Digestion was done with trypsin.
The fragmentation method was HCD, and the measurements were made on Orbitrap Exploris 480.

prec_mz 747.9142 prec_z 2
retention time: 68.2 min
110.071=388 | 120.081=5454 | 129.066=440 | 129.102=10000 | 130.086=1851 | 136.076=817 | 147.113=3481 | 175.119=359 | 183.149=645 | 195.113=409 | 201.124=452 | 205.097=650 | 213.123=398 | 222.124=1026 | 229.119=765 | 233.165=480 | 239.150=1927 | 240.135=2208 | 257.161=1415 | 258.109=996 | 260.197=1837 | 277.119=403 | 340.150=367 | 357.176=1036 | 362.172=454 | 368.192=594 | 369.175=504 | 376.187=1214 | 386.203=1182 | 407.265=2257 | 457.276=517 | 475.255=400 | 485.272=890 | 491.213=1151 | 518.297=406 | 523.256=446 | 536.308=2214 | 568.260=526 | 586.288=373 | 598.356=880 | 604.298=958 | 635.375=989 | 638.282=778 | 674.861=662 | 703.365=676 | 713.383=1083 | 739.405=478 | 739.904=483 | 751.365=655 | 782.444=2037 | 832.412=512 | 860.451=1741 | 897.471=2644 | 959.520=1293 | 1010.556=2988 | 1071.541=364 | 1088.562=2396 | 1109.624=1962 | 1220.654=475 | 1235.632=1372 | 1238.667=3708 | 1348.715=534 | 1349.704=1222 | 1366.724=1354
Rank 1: KQEVIDFVEFIK (very high)
PTMs: none
Bond coverage: 11 of 11
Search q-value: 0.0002
Residues the ladder does not order: none
Explained peaks: immonium F = 120.081, y1-H2O = 129.102, y1-NH3 = 130.086, y1 = 147.113, int EV-CO = 201.124, int EV = 229.119, b2-H2O = 239.150, b2-NH3 = 240.135, b2 = 257.161, int QE = 258.109, y2 = 260.197, int EF = 277.119, int QEV = 357.176, int DFV = 362.172, b3-H2O = 368.192, b3-NH3 = 369.175, int IDF = 376.187, b3 = 386.203, y3 = 407.265, a4 = 457.276, int VIDF = 475.255, b4 = 485.272, int DFVE = 491.213, y4-H2O = 518.297, int FVEF = 523.256, y4 = 536.308, b5 = 598.356, y5 = 635.375, b11++ = 674.861, b6 = 713.383, precursor-NH3++ = 739.405, precursor-NH3++ isotope = 739.904, y6 = 782.444, b7 = 860.451, y7 = 897.471, b8 = 959.520, y8 = 1010.556, b9-NH3 = 1071.541, b9 = 1088.562, y9 = 1109.624, y10-H2O = 1220.654, b10 = 1235.632, y10 = 1238.667, b11 = 1348.715, y11-NH3 = 1349.704, y11 = 1366.724